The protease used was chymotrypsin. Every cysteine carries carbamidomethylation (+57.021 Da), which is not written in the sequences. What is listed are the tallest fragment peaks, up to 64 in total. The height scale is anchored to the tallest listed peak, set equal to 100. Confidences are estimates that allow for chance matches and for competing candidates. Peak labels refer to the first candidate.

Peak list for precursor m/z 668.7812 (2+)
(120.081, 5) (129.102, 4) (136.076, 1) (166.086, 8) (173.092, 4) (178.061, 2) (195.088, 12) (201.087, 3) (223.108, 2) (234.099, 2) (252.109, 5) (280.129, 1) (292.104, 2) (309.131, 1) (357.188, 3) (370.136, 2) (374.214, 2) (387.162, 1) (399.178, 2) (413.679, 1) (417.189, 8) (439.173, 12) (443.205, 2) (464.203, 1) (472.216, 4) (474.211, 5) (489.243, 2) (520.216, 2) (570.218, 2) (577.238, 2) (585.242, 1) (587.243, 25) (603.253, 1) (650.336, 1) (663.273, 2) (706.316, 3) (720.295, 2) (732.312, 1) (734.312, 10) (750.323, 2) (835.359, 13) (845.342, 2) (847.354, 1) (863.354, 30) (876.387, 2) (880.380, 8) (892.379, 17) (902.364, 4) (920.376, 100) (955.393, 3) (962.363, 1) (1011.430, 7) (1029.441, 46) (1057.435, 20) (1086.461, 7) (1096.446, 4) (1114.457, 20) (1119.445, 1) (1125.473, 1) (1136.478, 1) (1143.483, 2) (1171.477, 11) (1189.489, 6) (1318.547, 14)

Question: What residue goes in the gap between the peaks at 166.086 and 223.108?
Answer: A difference of 57.022 is observed; it matches glycine (G), residue mass 57.021.

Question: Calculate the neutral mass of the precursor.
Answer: Using (m/z − 1.00728) × 2, the mass is 1335.548 Da.

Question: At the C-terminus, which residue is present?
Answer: It is phenylalanine (F).

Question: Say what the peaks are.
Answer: y1 +F = 166.086; y2 +G = 223.108; y3 +G = 280.129; y4 +H = 417.189; y5 +G = 474.211; y6 +E = 603.253; y7 +F = 750.323; y10 +RDD = 1136.478; b2 +AE = 201.087; b3 +R = 357.188; b4 +D = 472.216; b5 +D = 587.243; b6 +F = 734.312; b7 +E = 863.354; b8 +G = 920.376; b9 +H = 1057.435; b10 +G = 1114.457; b11 +G = 1171.477; y4-18 = 399.178; y6-18 = 585.242; y7-18 = 732.312; y9-18 = 962.363; y10-17 = 1119.445; b5-17 = 570.218; b7-18 = 845.342; b8-18 = 902.364; b9-18(2+) = 520.216; b10-18 = 1096.446; b11-18(2+) = 577.238; a2 = 173.092; a6 = 706.316; a7 = 835.359; a8 = 892.379; a9 = 1029.441; a10 = 1086.461; a11 = 1143.483; internal GH = 195.088; internal GHG = 252.109; internal GHGG = 309.131; internal RDD = 387.162; immonium F = 120.081

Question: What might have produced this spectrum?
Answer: AERDDFEGHGGF
Confidence in the match: 0.99
Not ruled out: n/a

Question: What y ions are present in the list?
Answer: y1, y2, y3, y4, y5, y6, y7 and y10.

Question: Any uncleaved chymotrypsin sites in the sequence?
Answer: The sequence shows 1: after F6.

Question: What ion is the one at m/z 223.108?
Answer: What appears at m/z 223.108 is y2, namely the last 2 residues (GF), charge 1+.

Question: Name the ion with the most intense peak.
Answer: m/z 920.376 represents b8, namely the first 8 residues (AERDDFEG), charge 1+.